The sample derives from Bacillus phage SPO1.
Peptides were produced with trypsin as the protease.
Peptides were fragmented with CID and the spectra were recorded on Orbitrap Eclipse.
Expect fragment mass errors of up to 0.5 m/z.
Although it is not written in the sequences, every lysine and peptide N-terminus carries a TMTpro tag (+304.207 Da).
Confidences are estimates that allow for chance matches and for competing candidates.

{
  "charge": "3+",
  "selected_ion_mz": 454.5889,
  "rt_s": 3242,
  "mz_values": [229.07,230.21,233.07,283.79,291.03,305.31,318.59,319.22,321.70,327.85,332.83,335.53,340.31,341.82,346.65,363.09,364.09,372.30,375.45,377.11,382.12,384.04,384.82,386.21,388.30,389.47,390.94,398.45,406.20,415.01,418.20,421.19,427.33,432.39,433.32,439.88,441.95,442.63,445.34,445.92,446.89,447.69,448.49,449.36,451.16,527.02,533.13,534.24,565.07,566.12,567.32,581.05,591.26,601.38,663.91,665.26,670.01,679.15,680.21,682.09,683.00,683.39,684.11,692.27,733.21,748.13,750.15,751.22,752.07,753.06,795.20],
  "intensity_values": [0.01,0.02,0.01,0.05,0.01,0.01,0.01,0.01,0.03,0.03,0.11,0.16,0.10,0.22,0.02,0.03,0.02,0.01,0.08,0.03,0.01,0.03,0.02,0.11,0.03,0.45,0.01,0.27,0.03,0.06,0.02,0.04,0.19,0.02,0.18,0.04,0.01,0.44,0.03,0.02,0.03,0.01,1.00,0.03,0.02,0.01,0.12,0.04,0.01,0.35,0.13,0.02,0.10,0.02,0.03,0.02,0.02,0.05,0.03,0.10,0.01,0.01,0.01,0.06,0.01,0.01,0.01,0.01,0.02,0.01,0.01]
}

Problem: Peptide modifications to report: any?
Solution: Yes. Reportable: oxidation on M7.

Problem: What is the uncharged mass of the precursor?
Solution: 1360.745 Da, which is the difference m/z − 1.00728 multiplied by 3.

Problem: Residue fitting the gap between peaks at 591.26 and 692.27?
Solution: That is a gap of 101.01, so it matches threonine (T) (residue mass 101.05).

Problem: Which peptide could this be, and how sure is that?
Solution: IDHTGIM[Oxidation]VR (prob. 0.90)

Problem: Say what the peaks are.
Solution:
335.53,b3++
346.65,y6++
386.21,b4++
421.19,y3
448.49,precursor-H2O+++
533.13,b2
591.26,y5
692.27,y6

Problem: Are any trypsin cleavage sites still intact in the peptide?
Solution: None were missed.

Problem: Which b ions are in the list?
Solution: b2, b3 and b4.

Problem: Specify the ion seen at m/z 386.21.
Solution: The m/z 386.21 peak is b4++, meaning the first 4 residues (IDHT), charge 2+.